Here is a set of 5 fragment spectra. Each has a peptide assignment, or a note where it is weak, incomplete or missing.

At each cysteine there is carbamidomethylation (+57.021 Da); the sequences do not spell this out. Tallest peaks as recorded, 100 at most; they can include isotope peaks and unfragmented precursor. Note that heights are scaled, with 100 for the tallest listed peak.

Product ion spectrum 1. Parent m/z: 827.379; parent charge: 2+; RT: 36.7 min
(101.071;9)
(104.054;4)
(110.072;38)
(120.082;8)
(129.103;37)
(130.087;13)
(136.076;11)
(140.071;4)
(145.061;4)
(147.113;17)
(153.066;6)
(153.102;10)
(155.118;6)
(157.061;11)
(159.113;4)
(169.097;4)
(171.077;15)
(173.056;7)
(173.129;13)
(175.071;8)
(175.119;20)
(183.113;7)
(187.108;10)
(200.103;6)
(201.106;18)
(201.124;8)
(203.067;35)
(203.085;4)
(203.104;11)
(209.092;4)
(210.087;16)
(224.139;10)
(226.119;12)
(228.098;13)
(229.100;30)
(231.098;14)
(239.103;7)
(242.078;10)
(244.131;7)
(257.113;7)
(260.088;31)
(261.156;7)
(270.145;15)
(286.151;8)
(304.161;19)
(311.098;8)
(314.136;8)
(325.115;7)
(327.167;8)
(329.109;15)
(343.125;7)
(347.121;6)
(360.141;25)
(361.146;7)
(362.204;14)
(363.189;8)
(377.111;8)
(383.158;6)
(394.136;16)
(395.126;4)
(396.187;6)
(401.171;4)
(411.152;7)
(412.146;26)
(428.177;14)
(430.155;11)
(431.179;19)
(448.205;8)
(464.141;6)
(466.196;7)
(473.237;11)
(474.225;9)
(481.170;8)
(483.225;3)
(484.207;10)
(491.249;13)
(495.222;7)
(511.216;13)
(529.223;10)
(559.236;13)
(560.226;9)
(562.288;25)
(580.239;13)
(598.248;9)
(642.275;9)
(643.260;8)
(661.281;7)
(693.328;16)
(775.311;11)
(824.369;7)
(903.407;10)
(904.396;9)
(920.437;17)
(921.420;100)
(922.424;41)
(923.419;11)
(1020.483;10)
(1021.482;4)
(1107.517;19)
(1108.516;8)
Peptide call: SDGSTVSVPMMAQ[Deamidated]TNK
Match probability: 0.85
Lower-ranked matches: SDGSTVSVPMMAQTN[Deamidated]K (0.15)
Localization is not certain.
Observed mass: 1652.743 Da
Labelled peaks, taking the likeliest candidate:
147.11  y1 +K
261.16  y2 +N
362.20  y3 +T
491.25  y4 +Q[Deamidated]
562.29  y5 +A
693.33  y6 +M
824.37  y7 +M
921.42  y8 +P
1020.48  y9 +V
1107.52  y10 +S
203.07  b2 +SD
260.09  b3 +G
347.12  b4 +S
129.10  y1-H2O
130.09  y1-NH3
244.13  y2-NH3
473.24  y4-H2O
474.23  y4-NH3
903.41  y8-H2O
904.40  y8-NH3
242.08  b3-H2O
329.11  b4-H2O
430.16  b5-H2O
529.22  b6-H2O
175.07  a2
360.14  internal PMM
431.18  internal PMMA
560.23  internal PMMAQ[Deamidated]
104.05  imm(M)
361.15  internal PMM 13C
922.42  y8 13C
1021.48  y9 13C
1108.52  y10 13C

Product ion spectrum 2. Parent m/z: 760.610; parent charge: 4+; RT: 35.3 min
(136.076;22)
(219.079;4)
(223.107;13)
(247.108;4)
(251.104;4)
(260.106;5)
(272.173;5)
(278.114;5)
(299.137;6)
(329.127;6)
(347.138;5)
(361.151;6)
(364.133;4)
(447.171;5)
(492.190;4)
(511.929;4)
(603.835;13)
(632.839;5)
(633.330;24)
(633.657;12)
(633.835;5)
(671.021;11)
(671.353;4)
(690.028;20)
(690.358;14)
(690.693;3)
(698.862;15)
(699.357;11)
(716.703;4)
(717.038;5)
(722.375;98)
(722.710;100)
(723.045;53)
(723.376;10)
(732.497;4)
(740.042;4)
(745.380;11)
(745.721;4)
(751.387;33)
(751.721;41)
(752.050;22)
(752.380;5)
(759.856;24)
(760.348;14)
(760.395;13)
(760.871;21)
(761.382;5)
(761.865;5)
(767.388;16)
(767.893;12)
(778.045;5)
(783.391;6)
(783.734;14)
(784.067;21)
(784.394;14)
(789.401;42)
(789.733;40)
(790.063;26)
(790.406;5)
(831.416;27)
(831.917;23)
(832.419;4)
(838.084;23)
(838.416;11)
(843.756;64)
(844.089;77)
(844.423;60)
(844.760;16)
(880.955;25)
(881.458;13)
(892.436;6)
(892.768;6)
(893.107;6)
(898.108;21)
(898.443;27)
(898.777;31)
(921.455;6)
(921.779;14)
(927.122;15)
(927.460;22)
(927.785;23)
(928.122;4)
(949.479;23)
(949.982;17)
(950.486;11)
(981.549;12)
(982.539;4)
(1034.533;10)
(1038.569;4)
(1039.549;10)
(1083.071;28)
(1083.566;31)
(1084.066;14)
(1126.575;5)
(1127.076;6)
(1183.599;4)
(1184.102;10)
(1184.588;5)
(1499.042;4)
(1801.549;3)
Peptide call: AGMSYYN[Deamidated]SPGLHVQHMGTSHGITRPSPR
Match probability: 0.75
Lower-ranked matches: AGMSYYNSPGLHVQHMGTSHGITRPSPR isolated at M+1 (0.20)
The 1 Da shift has two readings: isotope or deamidation.
Observed mass: 3038.411 Da
Labelled peaks, taking the likeliest candidate:
272.17  y2 +PR
633.33  y12²⁺
698.86  y13²⁺ +M
767.39  y14²⁺ +H
511.93  y14³⁺
831.42  y15²⁺ +Q
880.96  y16²⁺ +V
949.48  y17²⁺ +H
671.02  y18³⁺ +L
1034.53  y19²⁺ +G
690.03  y19³⁺
1083.07  y20²⁺ +P
722.38  y20³⁺
1126.58  y21²⁺ +S
751.39  y21³⁺
1184.10  y22²⁺ +N[Deamidated]
260.11  b3 +AGM
347.14  b4 +S
329.13  b4-H2O
492.19  b5-H2O
219.08  internal MS
223.11  internal SY-CO
251.10  internal SY
136.08  imm(Y)
633.84  y12²⁺ 13C
671.35  y18³⁺ 13C
690.36  y19³⁺ 13C
690.69  y19³⁺ 13C2
722.71  y20³⁺ 13C
723.05  y20³⁺ 13C2
723.38  y20³⁺ 13C3
751.72  y21³⁺ 13C
752.05  y21³⁺ 13C2
752.38  y21³⁺ 13C3
767.89  y14²⁺ 13C
831.92  y15²⁺ 13C
832.42  y15²⁺ 13C2
881.46  y16²⁺ 13C
949.98  y17²⁺ 13C
950.49  y17²⁺ 13C2
1083.57  y20²⁺ 13C
1084.07  y20²⁺ 13C2
1127.08  y21²⁺ 13C

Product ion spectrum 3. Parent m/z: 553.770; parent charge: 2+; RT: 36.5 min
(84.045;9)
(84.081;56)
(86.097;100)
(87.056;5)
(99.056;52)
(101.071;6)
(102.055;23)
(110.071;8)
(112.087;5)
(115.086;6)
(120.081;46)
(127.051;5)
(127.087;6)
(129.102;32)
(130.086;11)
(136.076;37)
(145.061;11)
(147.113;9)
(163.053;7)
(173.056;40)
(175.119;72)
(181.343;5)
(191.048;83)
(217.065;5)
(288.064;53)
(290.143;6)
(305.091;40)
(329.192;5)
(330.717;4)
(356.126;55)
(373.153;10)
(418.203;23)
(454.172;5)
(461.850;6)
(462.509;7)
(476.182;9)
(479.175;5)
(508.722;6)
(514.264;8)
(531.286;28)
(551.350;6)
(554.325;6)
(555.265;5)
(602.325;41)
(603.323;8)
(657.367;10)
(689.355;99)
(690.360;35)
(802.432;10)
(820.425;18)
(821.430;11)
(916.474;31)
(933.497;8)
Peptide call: [Carbamyl]-M[Oxidation]NLSAIQDR
Match probability: 0.90
Lower-ranked matches: none
Observed mass: 1105.525 Da
Labelled peaks:
175.12  y1 +R
290.14  y2 +D
418.20  y3 +Q
531.29  y4 +I
602.33  y5 +A
689.36  y6 +S
802.43  y7 +L
916.47  y8 +N
191.05  b1 +[Carbamyl]-M[Oxidation]
305.09  b2 +N
514.26  y4-NH3
288.06  b2-NH3
163.05  a1
84.05  imm(Q-NH3)
86.10  imm(L/I)
87.06  imm(N)
101.07  imm(Q)
112.09  imm(R-NH3)
603.32  y5 13C
690.36  y6 13C

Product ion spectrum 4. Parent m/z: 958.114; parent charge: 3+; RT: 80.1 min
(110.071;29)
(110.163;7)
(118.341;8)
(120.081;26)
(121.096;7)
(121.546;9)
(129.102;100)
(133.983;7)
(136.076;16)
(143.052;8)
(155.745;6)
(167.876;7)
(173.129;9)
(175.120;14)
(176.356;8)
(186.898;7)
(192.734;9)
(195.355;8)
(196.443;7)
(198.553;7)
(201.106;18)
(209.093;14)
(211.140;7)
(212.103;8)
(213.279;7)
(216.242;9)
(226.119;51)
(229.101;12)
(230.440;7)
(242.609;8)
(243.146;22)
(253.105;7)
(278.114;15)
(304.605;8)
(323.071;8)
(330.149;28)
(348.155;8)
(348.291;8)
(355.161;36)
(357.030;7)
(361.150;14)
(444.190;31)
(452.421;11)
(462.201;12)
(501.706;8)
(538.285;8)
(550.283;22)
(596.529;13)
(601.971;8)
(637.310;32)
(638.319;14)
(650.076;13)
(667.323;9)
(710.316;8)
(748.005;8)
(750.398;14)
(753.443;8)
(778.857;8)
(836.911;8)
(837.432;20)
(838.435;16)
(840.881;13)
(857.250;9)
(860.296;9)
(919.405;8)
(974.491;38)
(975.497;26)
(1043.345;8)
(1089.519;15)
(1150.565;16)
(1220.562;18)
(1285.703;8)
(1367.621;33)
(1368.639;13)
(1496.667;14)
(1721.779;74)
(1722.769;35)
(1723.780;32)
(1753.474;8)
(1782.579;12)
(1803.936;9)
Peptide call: KNPMTNYTTVPQEFMDHSISPFMR isolated at M+1
Match probability: 0.90
Lower-ranked matches: none
Observed mass: 2871.320 Da (M+1 peak)
Labelled peaks:
175.12  y1 +R
550.28  y4 +PFM
637.31  y5 +S
750.40  y6 +I
837.43  y7 +S
974.49  y8 +H
1089.52  y9 +D
1220.56  y10 +M
1367.62  y11 +F
1496.67  y12 +E
1721.78  y14 +PQ
243.15  b2 +KN
1150.57  b10
226.12  b2-NH3
330.15  internal PMT
355.16  internal PQE
444.19  internal NPMT
110.07  imm(H)
120.08  imm(F)
136.08  imm(Y)
638.32  y5 13C
838.44  y7 13C
975.50  y8 13C
1722.77  y14 13C
1723.78  y14 13C2

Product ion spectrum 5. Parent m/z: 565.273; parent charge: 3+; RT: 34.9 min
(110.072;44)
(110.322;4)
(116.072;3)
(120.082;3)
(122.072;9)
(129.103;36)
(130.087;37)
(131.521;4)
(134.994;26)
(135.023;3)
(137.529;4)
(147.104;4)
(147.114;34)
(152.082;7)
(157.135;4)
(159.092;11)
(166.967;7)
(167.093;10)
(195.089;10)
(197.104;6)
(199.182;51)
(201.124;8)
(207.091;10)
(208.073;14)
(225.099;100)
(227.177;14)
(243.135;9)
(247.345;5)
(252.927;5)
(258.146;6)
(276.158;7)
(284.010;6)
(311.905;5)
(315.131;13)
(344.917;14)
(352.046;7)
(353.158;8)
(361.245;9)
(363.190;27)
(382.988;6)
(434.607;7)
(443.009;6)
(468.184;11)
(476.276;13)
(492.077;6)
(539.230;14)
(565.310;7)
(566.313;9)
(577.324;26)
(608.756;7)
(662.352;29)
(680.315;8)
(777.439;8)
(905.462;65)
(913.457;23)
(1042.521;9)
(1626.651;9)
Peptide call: SHQDALEGGHWLSEK
Match probability: 0.99
Lower-ranked matches: none
Observed mass: 1692.797 Da
Labelled peaks:
147.11  y1 +K
276.16  y2 +E
363.19  y3 +S
476.28  y4 +L
662.35  y5 +W
913.46  y8 +GGH
1042.52  y9 +E
225.10  b2 +SH
353.16  b3 +Q
468.18  b4 +D
539.23  b5 +A
129.10  y1-H2O
130.09  y1-NH3
258.15  y2-H2O
207.09  b2-H2O
197.10  a2
167.09  internal GH-CO
195.09  internal GH
201.12  internal LS
243.14  internal LE
315.13  internal QDA
110.07  imm(H)
159.09  imm(W)

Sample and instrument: The analysed material came from Homo sapiens. Proteins were cut into peptides with trypsin. Ion dissociation was performed by HCD.